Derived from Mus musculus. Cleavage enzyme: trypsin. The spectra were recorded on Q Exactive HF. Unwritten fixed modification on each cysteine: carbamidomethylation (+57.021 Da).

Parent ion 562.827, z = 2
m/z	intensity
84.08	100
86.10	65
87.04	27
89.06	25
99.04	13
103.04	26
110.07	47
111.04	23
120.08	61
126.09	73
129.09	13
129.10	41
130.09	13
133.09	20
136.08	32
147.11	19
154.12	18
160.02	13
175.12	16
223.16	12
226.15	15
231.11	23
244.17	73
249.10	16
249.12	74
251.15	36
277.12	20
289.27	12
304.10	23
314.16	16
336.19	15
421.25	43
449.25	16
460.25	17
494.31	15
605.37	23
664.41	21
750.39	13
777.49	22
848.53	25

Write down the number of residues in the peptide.
The peptide has 9 residues.

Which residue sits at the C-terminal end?
Residue: lysine (K).

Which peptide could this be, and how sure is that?
EFALK(ac)HLPK [0.99]

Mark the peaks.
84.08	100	K-NH3 immonium
86.10	65	L/I immonium
87.04	27	?
89.06	25	?
99.04	13	?
103.04	26	?
110.07	47	H immonium
111.04	23	?
120.08	61	F immonium
126.09	73	K(ac)-NH3 immonium
129.09	13	?
129.10	41	y1-H2O
130.09	13	y1-NH3
133.09	20	?
136.08	32	?
147.11	19	y1
154.12	18	?
160.02	13	?
175.12	16	?
223.16	12	?
226.15	15	y2-H2O
231.11	23	?
244.17	73	y2
249.10	16	?
249.12	74	a2
251.15	36	?
277.12	20	b2
289.27	12	?
304.10	23	?
314.16	16	?
336.19	15	?
421.25	43	internal-LK(ac)H
449.25	16	?
460.25	17	?
494.31	15	y4
605.37	23	?
664.41	21	y5
750.39	13	b6-H2O
777.49	22	y6
848.53	25	y7